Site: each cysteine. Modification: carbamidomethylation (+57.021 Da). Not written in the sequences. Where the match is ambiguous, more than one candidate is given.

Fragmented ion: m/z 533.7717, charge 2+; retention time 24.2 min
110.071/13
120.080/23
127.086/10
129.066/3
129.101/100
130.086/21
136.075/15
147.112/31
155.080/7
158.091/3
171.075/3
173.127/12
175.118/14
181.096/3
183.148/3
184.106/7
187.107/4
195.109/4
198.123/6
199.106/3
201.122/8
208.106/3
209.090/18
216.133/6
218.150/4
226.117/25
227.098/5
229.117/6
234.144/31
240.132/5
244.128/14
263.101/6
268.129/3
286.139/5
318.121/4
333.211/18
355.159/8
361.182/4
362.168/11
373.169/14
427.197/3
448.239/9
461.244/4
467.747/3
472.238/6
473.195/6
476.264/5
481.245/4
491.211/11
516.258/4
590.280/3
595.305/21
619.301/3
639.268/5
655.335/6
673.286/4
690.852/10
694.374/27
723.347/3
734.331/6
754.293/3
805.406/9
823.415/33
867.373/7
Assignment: DKEVFDVSK [99%]
Modifications: none | Molecular formula: C47H75N11O17 | Theoretical neutral mass: 1065.5342 Da | Precursor error: -5.1 ppm | Intensity explained: 68% | Backbone bonds with an ion: 7 of 8 | From protein: Probable ATP-dependent RNA helicase DDX10 (DDX10, Q13206) | Neutral mass: 1065.529 Da | Order not fixed by the main ion series: D1-K2
Peaks accounted for:
mz,ion
129.101,y1-H2O
823.415,y7
234.144,y2
147.112,y1
694.374,y6
226.117,b2-H2O
120.080,immonium F
595.305,y5
130.086,y1-NH3
333.211,y3
373.169,b3
244.128,b2
362.168,int(VFD)
491.211,int(EVFD)
448.239,y4
805.406,y7-H2O
355.159,b3-H2O
201.122,int(EV-CO)
216.133,a2
263.101,int(FD)
229.117,int(EV)
734.331,b6
472.238,b4
227.098,b2-NH3
187.107,int(VS)
467.747,y8-NH3^2
619.301,b5

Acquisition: The origin of the sample is Homo sapiens. Experimental condition: strain: A549; material: cell lysate immunoprecipitate; extract: anti-FLAG immunoprecipitation. Protease for the digest: trypsin. MS2 spectra: HCD, acquired on Orbitrap Exploris 480.